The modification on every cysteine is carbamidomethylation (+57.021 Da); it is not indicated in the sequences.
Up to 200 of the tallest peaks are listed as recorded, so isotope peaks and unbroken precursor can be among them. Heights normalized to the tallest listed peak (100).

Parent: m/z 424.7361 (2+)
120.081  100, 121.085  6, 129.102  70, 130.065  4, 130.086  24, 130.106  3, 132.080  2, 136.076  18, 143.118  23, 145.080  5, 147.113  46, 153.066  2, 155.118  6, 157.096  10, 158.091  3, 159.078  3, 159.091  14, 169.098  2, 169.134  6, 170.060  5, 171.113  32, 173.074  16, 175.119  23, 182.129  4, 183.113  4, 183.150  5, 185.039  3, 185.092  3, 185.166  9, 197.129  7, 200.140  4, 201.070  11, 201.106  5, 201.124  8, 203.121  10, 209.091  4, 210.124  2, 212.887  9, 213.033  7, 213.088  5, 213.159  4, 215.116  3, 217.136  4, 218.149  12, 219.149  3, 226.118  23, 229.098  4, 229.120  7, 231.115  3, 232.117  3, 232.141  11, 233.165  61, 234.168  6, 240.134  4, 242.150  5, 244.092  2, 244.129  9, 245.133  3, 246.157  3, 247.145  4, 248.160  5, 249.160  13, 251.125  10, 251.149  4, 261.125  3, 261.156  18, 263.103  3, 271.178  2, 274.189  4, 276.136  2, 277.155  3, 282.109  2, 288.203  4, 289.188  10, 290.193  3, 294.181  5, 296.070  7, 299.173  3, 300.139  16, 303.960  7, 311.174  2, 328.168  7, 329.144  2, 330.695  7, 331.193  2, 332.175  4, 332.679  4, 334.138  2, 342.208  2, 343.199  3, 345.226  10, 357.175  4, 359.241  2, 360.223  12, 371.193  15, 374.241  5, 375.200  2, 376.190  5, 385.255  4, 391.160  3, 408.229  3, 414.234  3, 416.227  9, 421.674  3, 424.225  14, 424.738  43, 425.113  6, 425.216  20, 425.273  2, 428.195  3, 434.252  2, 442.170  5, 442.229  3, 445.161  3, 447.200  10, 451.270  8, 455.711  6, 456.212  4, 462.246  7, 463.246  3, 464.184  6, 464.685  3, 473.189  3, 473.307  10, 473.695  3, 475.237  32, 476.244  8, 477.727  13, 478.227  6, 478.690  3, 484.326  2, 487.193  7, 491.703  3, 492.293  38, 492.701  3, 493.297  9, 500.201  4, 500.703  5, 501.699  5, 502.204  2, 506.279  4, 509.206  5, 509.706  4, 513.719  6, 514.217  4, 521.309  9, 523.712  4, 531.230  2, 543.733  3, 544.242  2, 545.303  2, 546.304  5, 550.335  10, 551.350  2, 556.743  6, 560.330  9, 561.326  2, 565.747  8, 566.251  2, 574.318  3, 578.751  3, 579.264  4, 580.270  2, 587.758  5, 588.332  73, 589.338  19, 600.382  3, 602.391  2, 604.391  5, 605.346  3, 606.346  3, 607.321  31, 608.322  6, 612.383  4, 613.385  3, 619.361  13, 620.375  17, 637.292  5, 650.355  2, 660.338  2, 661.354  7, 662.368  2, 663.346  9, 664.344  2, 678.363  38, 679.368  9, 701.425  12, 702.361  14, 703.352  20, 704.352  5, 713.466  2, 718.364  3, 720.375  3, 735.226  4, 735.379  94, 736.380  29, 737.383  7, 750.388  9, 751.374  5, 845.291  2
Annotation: 175.119 = y1 +R | 232.141 = y2 +G | 345.226 = y3 +I | 492.293 = y4 +F | 607.321 = y5 +D | 678.363 = y6 +A | 735.379 = y7 +G | 171.113 = b2 +LG | 242.150 = b3 +A | 357.175 = b4 +D | 158.091 = y1-NH3 | 215.116 = y2-NH3 | 143.118 = a2 | 416.227 = precursor-NH3++ | 424.738 = precursor++ | 244.092 = int GAD | 334.138 = int ADF | 376.190 = int DFI | 391.160 = int GADF | 120.081 = immonium F | 121.085 = immonium F isotope | 493.297 = y4 isotope | 608.322 = y5 isotope | 679.368 = y6 isotope | 736.380 = y7 isotope | 737.383 = y7 2nd isotope
Peptide call: LGADFIGR - 99%
Explained intensity: 30%
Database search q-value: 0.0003
Order not shown by the fragments: none

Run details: Species of origin: Homo sapiens. Digestion enzyme: trypsin. Acquired on Q Exactive HF with HCD.